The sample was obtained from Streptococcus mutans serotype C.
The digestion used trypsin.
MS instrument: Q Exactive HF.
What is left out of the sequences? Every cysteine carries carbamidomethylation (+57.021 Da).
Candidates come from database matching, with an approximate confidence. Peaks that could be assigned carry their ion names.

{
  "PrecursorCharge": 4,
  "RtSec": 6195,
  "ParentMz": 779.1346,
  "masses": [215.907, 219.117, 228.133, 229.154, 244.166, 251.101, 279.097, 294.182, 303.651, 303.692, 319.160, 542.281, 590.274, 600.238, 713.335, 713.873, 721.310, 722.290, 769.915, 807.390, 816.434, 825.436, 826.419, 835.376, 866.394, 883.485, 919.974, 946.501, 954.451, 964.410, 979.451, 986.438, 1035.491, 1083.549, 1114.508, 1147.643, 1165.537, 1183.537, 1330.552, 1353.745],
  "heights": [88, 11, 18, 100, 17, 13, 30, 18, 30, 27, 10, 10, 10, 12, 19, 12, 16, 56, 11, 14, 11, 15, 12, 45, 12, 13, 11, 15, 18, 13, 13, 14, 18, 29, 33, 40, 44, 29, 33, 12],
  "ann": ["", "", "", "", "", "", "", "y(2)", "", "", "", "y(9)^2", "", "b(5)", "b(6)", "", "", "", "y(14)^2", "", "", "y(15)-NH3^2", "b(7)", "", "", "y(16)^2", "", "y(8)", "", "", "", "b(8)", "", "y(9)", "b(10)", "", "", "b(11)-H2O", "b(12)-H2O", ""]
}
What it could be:
  DAFEHILCGASM[+15.9949]VQIGTALHQEGPQIFK 90%
PTMs: oxidation on M12 | Formula: C137H213N37O42S2 | Monoisotopic mass: 3112.5110 Da | Precursor mass error: -0.6 ppm | Bonds covered: 10 of 27 | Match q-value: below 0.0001 | Organism: Streptococcus mutans | Measured neutral mass: 3112.509 Da | Order taken from the database: D1-H5, G9-A10, S11-M12, V13-Q14, I15-L19, Q21-I26, F27-K28